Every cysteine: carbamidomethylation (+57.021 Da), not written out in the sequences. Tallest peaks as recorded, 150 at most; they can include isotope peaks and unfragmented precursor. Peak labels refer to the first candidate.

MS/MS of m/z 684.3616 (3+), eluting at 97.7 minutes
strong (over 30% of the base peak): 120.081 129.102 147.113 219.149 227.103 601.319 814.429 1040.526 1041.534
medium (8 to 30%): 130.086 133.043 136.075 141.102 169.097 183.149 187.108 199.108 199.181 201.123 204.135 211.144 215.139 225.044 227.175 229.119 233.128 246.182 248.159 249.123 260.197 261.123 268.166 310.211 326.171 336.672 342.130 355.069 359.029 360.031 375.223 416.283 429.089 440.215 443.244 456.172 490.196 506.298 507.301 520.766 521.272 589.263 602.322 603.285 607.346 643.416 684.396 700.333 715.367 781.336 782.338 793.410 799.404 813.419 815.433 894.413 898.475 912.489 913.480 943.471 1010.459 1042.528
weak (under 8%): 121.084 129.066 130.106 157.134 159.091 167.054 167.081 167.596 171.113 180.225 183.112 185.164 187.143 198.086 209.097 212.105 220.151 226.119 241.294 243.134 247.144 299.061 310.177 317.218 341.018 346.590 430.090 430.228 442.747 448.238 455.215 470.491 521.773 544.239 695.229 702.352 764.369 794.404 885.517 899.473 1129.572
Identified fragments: 147.113 -> y1+; 260.197 -> y2+; 375.223 -> y3+; 601.319 -> y5+; 715.367 -> y6+; 814.429 -> y7+; 943.471 -> y8+; 1040.526 -> y9+; 520.766 -> y9++; 490.196 -> b4+; 603.285 -> b5+; 700.333 -> b6+; 813.419 -> b7+; 912.489 -> b8+; 129.102 -> y1-H2O+; 130.086 -> y1-NH3+; 448.238 -> b8-NH3++; 310.211 -> int. PLV; 326.171 -> int. DIP; 342.130 -> int. PED; 440.215 -> int. PEVN; 455.215 -> int. PEDI; 456.172 -> int. NPED; 130.106 -> y1-H2O+ 13C; 521.272 -> y9++ 13C; 521.773 -> y9++ 13C2; 602.322 -> y5+ 13C; 815.433 -> y7+ 13C; 1041.534 -> y9+ 13C
Best hit: MDKDIPLVVPEVNPEDIK
Estimated confidence: 99%
Mods: none
Formula: C91H151N21O30S
Monoisotopic mass: 2050.0656 Da
Error: -1.3 ppm
Matched intensity: 40%
Bond coverage: 13 of 17
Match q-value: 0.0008
Observed mass: 2050.063 Da

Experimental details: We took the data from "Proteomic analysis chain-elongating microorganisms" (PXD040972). Recorded for this sample: organism: Clostridium kluyveri-dominated enrichment culture; material: cell pellet; medium: mineral medium. Proteolysis: trypsin. Note that the data were acquired on Q Exactive with HCD fragmentation.